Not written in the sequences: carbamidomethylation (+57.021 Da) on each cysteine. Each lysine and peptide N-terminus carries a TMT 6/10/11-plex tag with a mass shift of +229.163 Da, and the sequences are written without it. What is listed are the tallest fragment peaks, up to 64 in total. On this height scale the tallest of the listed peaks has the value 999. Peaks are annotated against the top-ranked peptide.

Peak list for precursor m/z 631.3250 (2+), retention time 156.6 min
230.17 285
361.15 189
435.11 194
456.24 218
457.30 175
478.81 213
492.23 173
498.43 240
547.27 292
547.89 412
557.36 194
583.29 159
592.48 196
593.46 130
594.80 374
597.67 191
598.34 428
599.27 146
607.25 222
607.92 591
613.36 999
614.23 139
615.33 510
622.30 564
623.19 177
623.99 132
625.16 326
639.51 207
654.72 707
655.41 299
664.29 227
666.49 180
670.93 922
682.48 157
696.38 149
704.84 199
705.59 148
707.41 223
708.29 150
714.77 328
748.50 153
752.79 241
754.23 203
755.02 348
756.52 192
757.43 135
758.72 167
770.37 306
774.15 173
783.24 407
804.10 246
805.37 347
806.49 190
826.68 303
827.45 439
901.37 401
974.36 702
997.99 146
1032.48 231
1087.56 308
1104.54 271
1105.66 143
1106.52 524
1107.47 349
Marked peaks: 770.37 y6, 901.37 y7 +M, 361.15 b1 +M, 827.45 b5, 974.36 b6 +F, 1087.56 b7 +I, 492.23 b2 or y4, 622.30 precursor-H2O++
Peptide matches:
1. MMFMGFIR (prob. 99%)
Theoretical neutral mass: 1260.6384 Da; Precursor mass error: -2.4 ppm; Explained intensity: 16%; Bonds covered: 5 of 7; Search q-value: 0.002; Protein match: Peroxiredoxin-like 2A (PRXL2A, Q9BRX8); Protein positions: 148-155; Organism: Homo sapiens; Neutral mass: 1260.635 Da; Order taken from the database: F3-G5

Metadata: Organism: Homo sapiens. enzyme=trypsin. For these measurements the instrument was Orbitrap Fusion and fragmentation was done by CID. The fragment scans are low resolution (about ±0.5 m/z).